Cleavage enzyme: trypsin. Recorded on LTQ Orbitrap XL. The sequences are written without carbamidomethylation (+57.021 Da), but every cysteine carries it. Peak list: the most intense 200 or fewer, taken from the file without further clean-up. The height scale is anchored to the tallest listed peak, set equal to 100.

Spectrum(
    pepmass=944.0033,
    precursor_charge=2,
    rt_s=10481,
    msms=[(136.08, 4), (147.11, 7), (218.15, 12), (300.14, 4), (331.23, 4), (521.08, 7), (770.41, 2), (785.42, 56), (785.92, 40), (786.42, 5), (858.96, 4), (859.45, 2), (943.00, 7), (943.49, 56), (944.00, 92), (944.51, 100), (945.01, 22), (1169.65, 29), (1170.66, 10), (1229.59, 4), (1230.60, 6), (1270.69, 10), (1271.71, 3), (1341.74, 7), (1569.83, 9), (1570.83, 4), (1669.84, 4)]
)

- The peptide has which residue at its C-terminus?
  K, that is, lysine.

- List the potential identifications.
  LGFPMATPELRDEVLAK (near certain)

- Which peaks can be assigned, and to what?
  - 147.11: y1
- 218.15: y2
- 331.23: y3
- 1169.65: y10
- 1270.69: y11
- 1341.74: y12
- 1569.83: y14
- 785.42: y14^2+
- 858.96: y15^2+
- 944.00: precursor^2+
- 300.14: internal-PMA
- 785.92: y14^2+ iso1
- 786.42: y14^2+ iso2
- 944.51: precursor^2+ iso1
- 945.01: precursor^2+ iso2
- 1570.83: y14 iso1

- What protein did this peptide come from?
  Glycine--tRNA ligase alpha subunit (glyQ, Q88RR8), residues 294 to 310.

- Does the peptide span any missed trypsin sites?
  1 (after R11).

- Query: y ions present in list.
  y1, y2, y3, y10, y11, y12, y14 and y15.

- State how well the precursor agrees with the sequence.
  The m/z calculates to 944.0059, so the error is -2.7 ppm.